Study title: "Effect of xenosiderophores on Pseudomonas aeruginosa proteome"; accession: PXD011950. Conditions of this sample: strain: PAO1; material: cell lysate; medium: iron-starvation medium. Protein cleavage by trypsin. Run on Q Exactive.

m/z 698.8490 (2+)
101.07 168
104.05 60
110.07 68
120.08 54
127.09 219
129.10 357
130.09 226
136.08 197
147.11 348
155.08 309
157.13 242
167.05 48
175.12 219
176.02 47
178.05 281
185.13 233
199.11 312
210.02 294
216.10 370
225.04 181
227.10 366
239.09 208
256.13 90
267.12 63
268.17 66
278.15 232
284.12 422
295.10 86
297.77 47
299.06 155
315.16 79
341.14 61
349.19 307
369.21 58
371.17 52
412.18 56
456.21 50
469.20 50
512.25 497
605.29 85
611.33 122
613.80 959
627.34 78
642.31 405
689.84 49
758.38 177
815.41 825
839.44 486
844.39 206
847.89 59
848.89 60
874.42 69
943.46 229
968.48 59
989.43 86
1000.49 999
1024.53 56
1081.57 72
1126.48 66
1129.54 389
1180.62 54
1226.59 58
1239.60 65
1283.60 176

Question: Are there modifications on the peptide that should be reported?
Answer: Negative.

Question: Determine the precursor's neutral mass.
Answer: 1395.683 Da = 2 × (m/z − 1.00728).

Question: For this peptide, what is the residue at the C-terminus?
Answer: That is lysine (K).

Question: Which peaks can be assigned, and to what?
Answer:
147.11 y1
278.15 y2
349.19 y3
512.25 y4
611.33 y5
815.41 y7
943.46 y8
1000.49 y9
1129.54 y10
1226.59 y11
613.80 y11^2
1283.60 y12
642.31 y12^2
268.17 b3
129.10 y1-H2O
130.09 y1-NH3
605.29 y11-NH3^2
689.84 precursor-H2O^2
127.09 int. GP-CO
155.08 int. GP
199.11 int. PE-CO
227.10 int. PE
284.12 int. GPE
341.14 int. GPEG
412.18 int. PEGQ
469.20 int. PEGQG
101.07 immonium Q
104.05 immonium M
120.08 immonium F
136.08 immonium Y

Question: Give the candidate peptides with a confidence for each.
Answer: IGPEGQGFVYAMK
Match probability: 0.99
Likely also present: SQVLEPGYAYLR [z=2] - y1 175.12, b2 216.10, b3 315.16, y7 839.44, y8 968.48, y9 1081.57